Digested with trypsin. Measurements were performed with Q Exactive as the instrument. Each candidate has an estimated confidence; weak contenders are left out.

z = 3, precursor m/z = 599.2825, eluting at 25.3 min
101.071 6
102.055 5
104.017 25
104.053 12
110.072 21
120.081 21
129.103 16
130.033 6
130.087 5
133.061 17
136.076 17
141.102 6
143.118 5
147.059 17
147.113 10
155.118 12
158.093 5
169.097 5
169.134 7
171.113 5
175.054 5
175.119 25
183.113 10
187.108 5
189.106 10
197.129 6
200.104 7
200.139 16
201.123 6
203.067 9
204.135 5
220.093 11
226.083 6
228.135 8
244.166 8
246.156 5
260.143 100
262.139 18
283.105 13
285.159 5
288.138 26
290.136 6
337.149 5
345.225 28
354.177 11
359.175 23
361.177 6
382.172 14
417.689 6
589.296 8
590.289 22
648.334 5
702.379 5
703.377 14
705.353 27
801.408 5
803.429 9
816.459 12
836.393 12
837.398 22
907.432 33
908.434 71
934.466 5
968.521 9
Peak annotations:
- 175.12: y1 +R
- 246.16: y2 +A
- 589.30: y5 +VDE
- 702.38: y6 +L
- 803.43: y7 +T
- 934.47: y8 +M
- 158.09: y1-NH3
- 102.06: Imm-E
- 104.05: Imm-M
- 110.07: Imm-H
Interpretation: MGNLHDGHMTLVDEAR [high, 90%]
Mods: none | Calculated mass: 1794.8141 Da | Mass error: +6.4 ppm | Explained intensity: 11% | Bond coverage: 6 of 15 | Precursor neutral mass: 1794.826 Da | Peptide ends: one end was not made by the enzyme | Residues whose order the peaks leave open: M1-H8, V12-E14